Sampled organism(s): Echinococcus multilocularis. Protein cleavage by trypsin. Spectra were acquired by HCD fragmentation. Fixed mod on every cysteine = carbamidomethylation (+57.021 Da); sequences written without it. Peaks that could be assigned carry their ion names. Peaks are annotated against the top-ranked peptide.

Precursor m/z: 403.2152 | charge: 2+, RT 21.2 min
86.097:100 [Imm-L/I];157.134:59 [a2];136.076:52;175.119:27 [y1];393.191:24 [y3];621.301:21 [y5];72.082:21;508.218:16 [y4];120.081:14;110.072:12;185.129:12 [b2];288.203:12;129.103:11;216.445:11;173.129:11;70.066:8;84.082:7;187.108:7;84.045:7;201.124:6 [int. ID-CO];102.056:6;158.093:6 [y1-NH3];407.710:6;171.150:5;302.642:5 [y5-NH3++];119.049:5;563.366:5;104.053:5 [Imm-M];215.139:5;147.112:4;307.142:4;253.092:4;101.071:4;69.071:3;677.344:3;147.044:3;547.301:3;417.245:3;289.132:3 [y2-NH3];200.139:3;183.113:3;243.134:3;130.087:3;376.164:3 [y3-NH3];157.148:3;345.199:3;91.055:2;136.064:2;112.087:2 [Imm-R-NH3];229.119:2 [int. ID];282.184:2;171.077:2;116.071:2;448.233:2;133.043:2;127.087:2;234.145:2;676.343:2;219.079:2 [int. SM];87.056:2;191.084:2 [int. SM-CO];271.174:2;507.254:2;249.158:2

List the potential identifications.
AIIDSMR
Posterior probability: 0.98
Next best: none

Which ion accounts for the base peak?
The peak at m/z 86.097 is Imm-L/I: the immonium ion of leucine or isoleucine.